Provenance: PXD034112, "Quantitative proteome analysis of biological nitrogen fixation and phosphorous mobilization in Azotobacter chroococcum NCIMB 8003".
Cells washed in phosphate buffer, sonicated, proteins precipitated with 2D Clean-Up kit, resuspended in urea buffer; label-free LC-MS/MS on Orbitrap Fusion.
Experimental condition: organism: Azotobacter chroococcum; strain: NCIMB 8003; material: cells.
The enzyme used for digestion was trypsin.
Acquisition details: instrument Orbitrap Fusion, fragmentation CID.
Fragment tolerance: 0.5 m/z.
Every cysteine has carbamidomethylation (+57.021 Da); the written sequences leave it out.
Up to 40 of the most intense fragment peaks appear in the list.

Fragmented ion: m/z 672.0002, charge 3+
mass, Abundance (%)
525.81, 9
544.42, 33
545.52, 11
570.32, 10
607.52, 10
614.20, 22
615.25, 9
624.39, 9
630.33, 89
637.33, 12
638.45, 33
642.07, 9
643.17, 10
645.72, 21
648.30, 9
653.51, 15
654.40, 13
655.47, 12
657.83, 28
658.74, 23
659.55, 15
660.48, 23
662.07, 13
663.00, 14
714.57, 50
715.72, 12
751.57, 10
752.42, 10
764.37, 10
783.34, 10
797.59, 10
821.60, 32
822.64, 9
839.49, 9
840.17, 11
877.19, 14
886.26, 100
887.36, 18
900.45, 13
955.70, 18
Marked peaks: [(525.81, "y9(2+)"), (570.32, "y5-18 or b5-17"), (607.52, "y10(2+)"), (657.83, "y11(2+)"), (714.57, "y12(2+)"), (783.34, "b7-18"), (821.60, "y14(2+)"), (886.26, "y15(2+)")]
Putative IDs:
  NEEDVLTYAM[Oxidation]FPDIGRK (confidence 90%)
Formula: C88H136N22O30S | Theoretical neutral mass: 2012.9513 Da | Precursor error: +13.6 ppm | Share of listed intensity explained: 32%